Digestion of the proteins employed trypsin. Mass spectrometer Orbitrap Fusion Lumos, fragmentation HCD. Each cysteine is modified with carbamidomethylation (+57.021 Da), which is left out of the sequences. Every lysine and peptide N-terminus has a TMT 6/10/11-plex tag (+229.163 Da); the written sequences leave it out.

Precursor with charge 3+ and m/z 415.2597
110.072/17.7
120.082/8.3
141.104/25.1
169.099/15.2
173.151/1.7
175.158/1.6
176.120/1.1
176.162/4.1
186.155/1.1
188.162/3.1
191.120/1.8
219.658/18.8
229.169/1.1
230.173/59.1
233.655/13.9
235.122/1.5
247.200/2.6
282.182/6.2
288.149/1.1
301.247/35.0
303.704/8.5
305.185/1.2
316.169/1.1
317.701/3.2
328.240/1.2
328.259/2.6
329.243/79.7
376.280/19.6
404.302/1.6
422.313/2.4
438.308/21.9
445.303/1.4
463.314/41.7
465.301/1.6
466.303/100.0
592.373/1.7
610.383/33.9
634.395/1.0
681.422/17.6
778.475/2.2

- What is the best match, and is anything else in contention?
  VHPAFSK
Estimated probability: 0.99

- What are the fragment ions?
  110.07: imm H
120.08: imm F
141.10: internal PA-CO
169.10: internal PA
230.17: cleaved tag
233.66: b2^2
235.12: internal HP
282.18: b3^2
301.25: a1
316.17: internal PAF
317.70: b4^2
329.24: b1
376.28: y1
438.31: a2
445.30: y2-H2O
463.31: y2
466.30: b2
592.37: y3-H2O
610.38: y3
634.40: b4
681.42: y4
778.48: y5

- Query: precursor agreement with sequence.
  We calculate m/z 415.2570, so the error is +6.6 ppm.

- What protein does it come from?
  Branched-chain amino acid transport system carrier protein (Dhaf_2270, B8FSU0), residues 75 to 81.